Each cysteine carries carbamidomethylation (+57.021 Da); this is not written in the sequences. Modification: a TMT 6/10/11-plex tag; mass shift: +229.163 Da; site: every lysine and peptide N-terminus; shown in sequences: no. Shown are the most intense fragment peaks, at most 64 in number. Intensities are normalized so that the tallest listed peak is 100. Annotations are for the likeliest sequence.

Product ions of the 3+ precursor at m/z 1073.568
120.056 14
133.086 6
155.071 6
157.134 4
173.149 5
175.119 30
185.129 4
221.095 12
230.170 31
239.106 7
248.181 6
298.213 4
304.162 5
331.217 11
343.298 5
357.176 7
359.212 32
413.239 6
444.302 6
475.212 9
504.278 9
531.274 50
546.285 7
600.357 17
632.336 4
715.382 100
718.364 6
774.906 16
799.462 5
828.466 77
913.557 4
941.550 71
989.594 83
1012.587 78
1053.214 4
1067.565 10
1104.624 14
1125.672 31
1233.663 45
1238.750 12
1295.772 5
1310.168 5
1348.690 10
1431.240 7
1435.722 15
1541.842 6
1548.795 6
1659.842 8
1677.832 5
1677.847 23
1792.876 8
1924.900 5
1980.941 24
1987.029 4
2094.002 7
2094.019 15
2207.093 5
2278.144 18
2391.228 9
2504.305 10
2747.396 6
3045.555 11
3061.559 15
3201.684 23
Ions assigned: 175.119: y1+ +R | 304.162: y2+ +E | 504.278: y4+ +TV | 632.336: y5+ +Q | 989.594: y6+ +K | 1104.624: y7+ +D | 1233.663: y8+ +E | 1348.690: y9+ +D | 1435.722: y10+ +S | 718.364: y10++ | 1548.795: y11+ +L | 774.906: y11++ | 1677.847: y12+ +E | 1792.876: y13+ +D | 1980.941: y15+ +GM | 2094.019: y16+ +L | 2207.093: y17+ +I | 2278.144: y18+ +A | 2391.228: y19+ +I | 2504.305: y20+ +I | 1310.168: y21++ +D | 2747.396: y22+ +Q | 359.212: b1+ +E | 600.357: b3+ +LQ | 715.382: b4+ +D | 828.466: b5+ +I | 941.550: b6+ +I | 1012.587: b7+ +A | 1125.672: b8+ +I | 1238.750: b9+ +L | 1295.772: b10+ +G | 1541.842: b12+ +MD | 1659.842: y12-H2O+ | 331.217: a1+ | 444.302: a2+ | 913.557: a6+ | 1067.565: p-H2O+++ | 157.134: int. IA-CO | 185.129: int. IA | 298.213: int. IIA | 357.176: int. LQD | 413.239: int. DIIA | 230.170: intact tag
Top candidate: ELQDIIAILGMDELSDEDKQTVER
Reliability: 0.99
Other contenders: none close
PTMs: only the fixed ones; Formula: C132[13C]8H234N32[15N]2O49S; Calculated monoisotopic mass: 3217.6794 Da; Matched intensity: 81%; Taxon: Staphylococcus aureus; Neutral mass: 3217.682 Da

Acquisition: The sample derives from Staphylococcus aureus. Recorded for this sample: tmt mix: ticagrelor doses and temperatures (2D thermal proteome profiling). Cleaved with trypsin. MS instrument: Q Exactive.